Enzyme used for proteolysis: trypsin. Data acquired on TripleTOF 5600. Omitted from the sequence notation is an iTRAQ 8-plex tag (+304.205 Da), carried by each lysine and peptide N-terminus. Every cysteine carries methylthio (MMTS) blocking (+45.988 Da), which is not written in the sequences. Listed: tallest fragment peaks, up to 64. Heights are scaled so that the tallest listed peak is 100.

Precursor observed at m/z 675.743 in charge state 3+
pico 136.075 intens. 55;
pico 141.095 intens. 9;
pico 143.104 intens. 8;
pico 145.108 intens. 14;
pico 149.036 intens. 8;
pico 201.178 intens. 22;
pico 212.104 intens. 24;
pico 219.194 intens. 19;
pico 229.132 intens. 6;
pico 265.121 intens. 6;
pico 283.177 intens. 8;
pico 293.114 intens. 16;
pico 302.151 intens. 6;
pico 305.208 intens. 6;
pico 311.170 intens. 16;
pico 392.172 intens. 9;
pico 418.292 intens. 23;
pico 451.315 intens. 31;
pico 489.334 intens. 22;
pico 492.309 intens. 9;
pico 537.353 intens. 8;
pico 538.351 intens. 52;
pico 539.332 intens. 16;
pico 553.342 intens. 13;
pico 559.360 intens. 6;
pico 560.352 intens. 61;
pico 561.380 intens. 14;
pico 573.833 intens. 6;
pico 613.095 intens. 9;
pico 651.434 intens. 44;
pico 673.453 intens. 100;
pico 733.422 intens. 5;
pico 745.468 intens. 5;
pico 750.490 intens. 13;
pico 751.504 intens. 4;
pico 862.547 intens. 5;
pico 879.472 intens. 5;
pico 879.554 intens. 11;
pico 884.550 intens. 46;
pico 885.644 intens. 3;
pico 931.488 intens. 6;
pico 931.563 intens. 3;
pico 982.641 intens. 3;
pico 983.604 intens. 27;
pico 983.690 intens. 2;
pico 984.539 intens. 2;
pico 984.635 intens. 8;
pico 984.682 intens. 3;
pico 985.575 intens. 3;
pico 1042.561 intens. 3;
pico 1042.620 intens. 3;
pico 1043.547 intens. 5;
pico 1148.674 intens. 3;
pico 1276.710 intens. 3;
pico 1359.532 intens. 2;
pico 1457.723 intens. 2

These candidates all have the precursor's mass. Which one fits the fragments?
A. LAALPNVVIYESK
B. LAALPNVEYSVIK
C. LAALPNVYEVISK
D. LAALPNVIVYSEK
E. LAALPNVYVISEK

C

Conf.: 99%
Explained peaks:
Imm-Y: 136.075
internal-PN: 212.104
internal-YE: 293.114
internal-PNV: 311.170
b1+: 418.292
y1+: 451.315
b2+: 489.334
y2+: 538.351
y3+: 651.434
b4+: 673.453
y10++: 733.422
y4+: 750.490
y5+: 879.554
b6+: 884.550
b7+: 983.604
y6+: 1042.620